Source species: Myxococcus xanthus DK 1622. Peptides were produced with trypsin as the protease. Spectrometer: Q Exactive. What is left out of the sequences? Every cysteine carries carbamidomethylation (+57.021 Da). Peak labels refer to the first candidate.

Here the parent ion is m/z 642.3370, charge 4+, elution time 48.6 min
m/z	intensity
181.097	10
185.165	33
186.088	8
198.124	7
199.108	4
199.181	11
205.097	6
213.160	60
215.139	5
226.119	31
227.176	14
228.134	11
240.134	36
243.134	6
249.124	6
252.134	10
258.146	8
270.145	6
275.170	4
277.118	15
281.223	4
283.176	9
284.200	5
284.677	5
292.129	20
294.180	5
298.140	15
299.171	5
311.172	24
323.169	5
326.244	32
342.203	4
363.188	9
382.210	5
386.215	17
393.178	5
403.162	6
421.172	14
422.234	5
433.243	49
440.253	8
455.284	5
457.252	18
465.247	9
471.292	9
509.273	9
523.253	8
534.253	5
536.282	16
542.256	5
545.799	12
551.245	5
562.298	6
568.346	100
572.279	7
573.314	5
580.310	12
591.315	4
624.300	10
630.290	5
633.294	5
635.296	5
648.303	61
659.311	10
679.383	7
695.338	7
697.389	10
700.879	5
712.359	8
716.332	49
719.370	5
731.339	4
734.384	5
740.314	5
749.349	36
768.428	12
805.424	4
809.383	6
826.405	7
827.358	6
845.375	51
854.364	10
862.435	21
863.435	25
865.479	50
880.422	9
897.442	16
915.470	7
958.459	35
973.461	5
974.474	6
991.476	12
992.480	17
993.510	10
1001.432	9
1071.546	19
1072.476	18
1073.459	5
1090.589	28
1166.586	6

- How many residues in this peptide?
  It has 27 residues.

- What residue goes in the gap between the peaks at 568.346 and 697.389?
  A residue mass of 129.043, that of glutamate (E), matches the observed gap of 129.043.

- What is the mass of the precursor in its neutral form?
  That works out to 2565.319 Da: (m/z − 1.00728) × 4.

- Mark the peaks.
  226.119	internal APG
228.134	b2
240.134	internal APA
252.134	internal APT-H2O
258.146	y2-NH3
270.145	internal APT
275.170	y2
284.677	y5^2
294.180	internal PPV
298.140	internal PAE
299.171	b3
311.172	internal APAA
323.169	internal PGAP
433.243	y8^2
465.247	internal PAAAPG
471.292	y4
509.273	internal PTAPAA
523.253	internal PGAPAE
542.256	b5
545.799	y11^2
568.346	y5
591.315	internal PAEPPV
624.300	b6-NH3
679.383	y6-H2O
695.338	b7-NH3
697.389	y6
700.879	y15^2
712.359	b7
768.428	y7
809.383	b8-NH3
826.405	b8
865.479	y8
880.422	b9-NH3
897.442	b9
1090.589	y11
1166.586	b12

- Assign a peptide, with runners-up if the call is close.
  LNAENVANAPTAPAAAPGAPAEPPVQK
Reliability: firm, 99%
Lower-ranked matches: nothing close
Another precursor seems to contribute: SGFELTPGMSEK (2+, m/z 641.80): b3 292.129, y3 363.188, b4 421.172, b5 534.253, y6 648.303, y7 749.349, y8 862.435, y9 991.476